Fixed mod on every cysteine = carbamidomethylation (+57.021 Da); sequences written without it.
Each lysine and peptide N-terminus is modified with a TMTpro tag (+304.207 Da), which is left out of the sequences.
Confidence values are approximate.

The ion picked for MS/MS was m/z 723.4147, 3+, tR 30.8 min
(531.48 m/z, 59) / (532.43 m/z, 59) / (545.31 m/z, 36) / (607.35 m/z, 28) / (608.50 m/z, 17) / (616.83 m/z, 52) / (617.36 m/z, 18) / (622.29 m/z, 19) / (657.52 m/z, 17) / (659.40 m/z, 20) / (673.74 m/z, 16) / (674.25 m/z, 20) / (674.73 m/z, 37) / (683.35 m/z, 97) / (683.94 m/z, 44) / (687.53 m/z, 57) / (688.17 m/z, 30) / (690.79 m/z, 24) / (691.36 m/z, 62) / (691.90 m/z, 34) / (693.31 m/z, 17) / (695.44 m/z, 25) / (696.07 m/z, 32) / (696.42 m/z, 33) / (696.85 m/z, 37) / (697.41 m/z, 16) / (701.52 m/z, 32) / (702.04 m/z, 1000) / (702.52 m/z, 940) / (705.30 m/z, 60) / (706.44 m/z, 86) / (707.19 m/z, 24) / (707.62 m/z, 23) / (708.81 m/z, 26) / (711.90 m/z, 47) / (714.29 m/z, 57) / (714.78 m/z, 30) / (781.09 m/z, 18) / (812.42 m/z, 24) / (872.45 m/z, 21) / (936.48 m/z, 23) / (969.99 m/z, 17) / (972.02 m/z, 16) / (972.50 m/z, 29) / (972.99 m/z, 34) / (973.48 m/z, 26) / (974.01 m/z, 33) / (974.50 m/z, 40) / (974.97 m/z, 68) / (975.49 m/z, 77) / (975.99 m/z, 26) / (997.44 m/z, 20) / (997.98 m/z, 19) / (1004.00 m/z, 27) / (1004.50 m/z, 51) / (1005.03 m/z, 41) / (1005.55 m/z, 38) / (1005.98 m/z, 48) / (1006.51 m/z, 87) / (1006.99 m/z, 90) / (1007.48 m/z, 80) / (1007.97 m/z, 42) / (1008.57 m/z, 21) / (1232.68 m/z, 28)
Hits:
- GM[Oxidation]IVTNPGTKPSSVR | 0.90
Molecular formula: C81[13C]14H164N22[15N]4O28S
Monoisotopic mass: 2167.2280 Da
Precursor error: -2.6 ppm
Bonds covered: 2 of 14
From protein: Ribonuclease 3 (DROSHA, Q9NRR4)
Protein positions: 739-753
Observed mass: 2167.222 Da
Fragment annotation: 545.31 [y5], 616.83 [y9++], 936.48 [b6], 1232.68 [y9]

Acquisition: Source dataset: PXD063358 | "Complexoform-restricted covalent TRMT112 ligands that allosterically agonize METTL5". Organism(s): Homo sapiens. Recorded for this sample: strain: Ramos; material: cells; extract: streptavidin enrichment of probe-labelled proteins (protein-directed ABPP); method: TMT multiplex, MS3, Orbitrap; multiplexed conditions: DMSO or competitors FWG-1A, FWG-1B, FWG-2A, FWG-2B (50 µM, 3 h) followed by alkyne probes FWG-3A, FWG-3B, FWG-4A, FWG-4B (10 µM, 1 h); fraction: 10. Proteins were proteolysed with trypsin. Ions fragmented via CID. MS2 resolution: low (0.5 m/z tolerance).